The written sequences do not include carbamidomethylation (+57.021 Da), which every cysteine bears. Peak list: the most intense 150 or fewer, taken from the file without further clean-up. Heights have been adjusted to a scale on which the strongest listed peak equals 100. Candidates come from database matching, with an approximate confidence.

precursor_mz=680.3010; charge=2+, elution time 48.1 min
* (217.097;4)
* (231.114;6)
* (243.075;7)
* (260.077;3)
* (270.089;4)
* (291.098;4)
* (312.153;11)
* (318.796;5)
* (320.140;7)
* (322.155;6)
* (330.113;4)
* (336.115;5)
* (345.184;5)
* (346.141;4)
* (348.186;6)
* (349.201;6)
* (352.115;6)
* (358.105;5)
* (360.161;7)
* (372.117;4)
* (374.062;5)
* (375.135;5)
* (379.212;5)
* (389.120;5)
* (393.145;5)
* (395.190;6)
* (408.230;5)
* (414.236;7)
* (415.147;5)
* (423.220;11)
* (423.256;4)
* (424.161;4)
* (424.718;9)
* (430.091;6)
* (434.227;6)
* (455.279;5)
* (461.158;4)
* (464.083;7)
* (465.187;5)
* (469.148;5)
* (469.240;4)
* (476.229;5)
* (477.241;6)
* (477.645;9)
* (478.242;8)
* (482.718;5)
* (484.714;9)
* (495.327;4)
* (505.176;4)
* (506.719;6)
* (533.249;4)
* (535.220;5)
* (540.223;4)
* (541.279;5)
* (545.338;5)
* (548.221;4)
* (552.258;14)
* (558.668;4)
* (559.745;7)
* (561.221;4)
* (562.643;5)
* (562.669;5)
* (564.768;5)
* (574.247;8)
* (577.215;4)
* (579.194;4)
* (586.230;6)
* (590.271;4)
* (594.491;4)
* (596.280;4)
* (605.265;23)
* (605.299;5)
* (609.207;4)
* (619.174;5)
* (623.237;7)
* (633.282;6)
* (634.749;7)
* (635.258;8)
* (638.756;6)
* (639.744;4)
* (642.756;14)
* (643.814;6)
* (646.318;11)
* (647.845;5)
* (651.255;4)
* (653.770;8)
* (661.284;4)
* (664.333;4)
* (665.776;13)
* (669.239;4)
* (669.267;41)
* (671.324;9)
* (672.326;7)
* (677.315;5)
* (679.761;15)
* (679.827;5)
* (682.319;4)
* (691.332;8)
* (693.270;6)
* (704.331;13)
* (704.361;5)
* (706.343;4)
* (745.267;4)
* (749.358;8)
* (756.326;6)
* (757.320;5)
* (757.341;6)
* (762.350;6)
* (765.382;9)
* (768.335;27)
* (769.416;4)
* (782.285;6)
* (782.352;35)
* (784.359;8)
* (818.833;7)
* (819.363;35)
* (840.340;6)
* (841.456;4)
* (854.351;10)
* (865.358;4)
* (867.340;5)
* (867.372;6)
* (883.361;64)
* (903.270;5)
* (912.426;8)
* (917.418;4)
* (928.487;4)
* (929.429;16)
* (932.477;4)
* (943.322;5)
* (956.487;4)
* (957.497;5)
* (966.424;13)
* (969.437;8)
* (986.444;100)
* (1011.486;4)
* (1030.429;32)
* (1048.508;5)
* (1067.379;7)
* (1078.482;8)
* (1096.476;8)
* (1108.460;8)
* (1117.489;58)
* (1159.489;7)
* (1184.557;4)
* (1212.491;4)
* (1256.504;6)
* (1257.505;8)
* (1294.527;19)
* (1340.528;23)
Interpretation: LSEFDVEMSM(ox)R (confidence 0.75); else LSEFDVEM(ox)SMR (confidence 0.25)
Protein: Thimet oligopeptidase (THOP1, Q1JPJ8)
Position in protein: 105-115
Taxon: Bos taurus
Peak identities for the leading candidate: y2 = 322.155, y4 = 540.223, y5 = 669.267, y6 = 768.335, y7 = 883.361, y8 = 1030.429, y9 = 1159.489, b4 = 477.241, b6 = 691.332, y4-CH4SO = 476.229, y5-H2O = 651.255, y7-CH4SO = 819.363, y7-H2O = 865.358, y8-H2O^2 = 506.719, b3-H2O = 312.153, b5-H2O = 574.247, int VEM = 360.161
Another precursor seems to contribute: NEMGFTEEEFK (2+, m/z 680.79): b3 = 375.135, y6 = 782.352, y7 = 929.429, y8 = 986.444, y9 = 1117.489

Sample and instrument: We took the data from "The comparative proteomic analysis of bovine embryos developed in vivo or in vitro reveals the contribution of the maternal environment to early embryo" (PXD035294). Source organism: Bos taurus. The study compares the proteome of bovine embryos developed in vivo (recovered from superovulated, inseminated donors) with embryos produced in vitro, to assess the maternal contribution to early development. Pools of 4 grade-1 embryos at five stages (4-6 cell, 8-12 cell, morula, compact morula, blastocyst) were analysed by label-free quantitative nanoLC-MS/MS, with 3-4 pools per origin and stage. Sample details: material: pool of 4 embryos; time: 4-6 cell stage. Digestion was done with trypsin. The data come from timsTOF.